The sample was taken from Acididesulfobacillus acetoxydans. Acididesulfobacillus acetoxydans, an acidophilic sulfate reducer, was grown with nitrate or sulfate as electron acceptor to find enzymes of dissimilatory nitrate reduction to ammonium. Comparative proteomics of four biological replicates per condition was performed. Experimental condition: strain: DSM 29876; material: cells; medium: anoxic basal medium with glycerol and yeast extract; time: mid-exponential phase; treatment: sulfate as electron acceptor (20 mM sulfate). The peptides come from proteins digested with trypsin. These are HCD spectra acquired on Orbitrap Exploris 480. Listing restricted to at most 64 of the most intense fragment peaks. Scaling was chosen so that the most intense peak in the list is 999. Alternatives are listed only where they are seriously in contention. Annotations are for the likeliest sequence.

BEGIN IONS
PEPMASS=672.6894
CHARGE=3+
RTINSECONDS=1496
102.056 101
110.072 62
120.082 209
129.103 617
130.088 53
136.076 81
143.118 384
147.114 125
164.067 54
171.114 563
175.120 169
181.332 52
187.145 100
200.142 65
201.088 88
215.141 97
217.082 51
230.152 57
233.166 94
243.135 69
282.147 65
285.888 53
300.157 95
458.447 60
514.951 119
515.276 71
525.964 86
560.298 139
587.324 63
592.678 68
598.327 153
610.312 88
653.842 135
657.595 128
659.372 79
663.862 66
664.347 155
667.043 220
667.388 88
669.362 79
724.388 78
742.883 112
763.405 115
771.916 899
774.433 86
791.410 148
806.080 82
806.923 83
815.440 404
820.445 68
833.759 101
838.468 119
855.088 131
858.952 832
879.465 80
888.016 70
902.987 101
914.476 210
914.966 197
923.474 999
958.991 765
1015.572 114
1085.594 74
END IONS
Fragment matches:
- 102.056: immonium E
- 143.118: a2
- 171.114: b2
- 175.120: y1
- 201.088: internal AE
- 215.141: internal EI-CO
- 217.082: internal ES
- 243.135: internal EI
- 282.147: b3-H2O
- 300.157: b3
- 763.405: y12-NH3++
- 771.916: y12++
- 806.923: y13-NH3++
- 815.440: y13++
- 858.952: y14++
- 914.476: y15-H2O++
- 914.966: y15-NH3++
- 923.474: y15++
- 958.991: y16++
Match: VAESSPEMWREIALKNR (confidence 0.90)
PTMs: none
Error: +10.2 ppm
Matched intensity: 56%
Protein: Prephenate dehydrogenase (DEACI_2592, A0A8S0X5Y1)
Residues: 239-255
Taxon: Acididesulfobacillus acetoxydans